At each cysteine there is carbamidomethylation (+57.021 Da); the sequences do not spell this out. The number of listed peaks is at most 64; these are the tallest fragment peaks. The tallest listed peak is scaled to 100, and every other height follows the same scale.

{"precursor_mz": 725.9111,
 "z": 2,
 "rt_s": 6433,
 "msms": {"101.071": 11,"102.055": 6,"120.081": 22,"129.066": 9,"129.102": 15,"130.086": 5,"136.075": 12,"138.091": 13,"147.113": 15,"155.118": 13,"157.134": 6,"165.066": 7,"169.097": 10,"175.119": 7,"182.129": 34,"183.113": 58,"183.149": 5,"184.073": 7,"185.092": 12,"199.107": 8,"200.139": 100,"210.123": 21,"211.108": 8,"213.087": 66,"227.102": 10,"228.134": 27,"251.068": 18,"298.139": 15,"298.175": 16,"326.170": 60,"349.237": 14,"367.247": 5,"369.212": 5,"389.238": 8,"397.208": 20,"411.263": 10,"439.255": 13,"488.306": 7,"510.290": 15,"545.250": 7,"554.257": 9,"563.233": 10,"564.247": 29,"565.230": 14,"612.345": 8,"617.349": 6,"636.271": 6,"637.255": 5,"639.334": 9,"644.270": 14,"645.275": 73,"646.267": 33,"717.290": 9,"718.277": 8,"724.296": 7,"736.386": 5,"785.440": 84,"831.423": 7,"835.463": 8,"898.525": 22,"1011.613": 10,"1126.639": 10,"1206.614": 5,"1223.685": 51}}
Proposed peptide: QVPDILPAEVLEK (0.99)
Mods: none; Chemical formula: C66H111N15O21; Theoretical neutral mass: 1449.8079 Da; Precursor mass error: -0.2 ppm; Intensity explained: 47%; Cleavages seen: 9 of 12; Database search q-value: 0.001; Measured neutral mass: 1449.808 Da; Stretches of unproven order: Q1-V2, P7-A8, L11-E12
What each peak is:
  147.113 y1
  389.238 y3
  488.306 y4
  617.349 y5
  785.440 y7
  898.525 y8
  1011.613 y9
  1126.639 y10
  1223.685 y11
  612.345 y11(2+)
  228.134 b2
  129.102 y1-H2O
  130.086 y1-NH3
  210.123 b2-H2O
  211.108 b2-NH3
  101.071 a1
  200.139 a2
  298.139 PAE internal
  326.170 PDI internal
  397.208 PAEV internal
  439.255 PDIL internal
  510.290 PAEVL internal
  639.334 PAEVLE internal
  102.055 imm(E)

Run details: Derived from Chlorella vulgaris. Sample details: material: whole cells; treatment: spark discharge; extract: pellet; time: directly processed. The proteins underwent trypsin digestion. The instrument was Q Exactive, and the fragmentation method was HCD.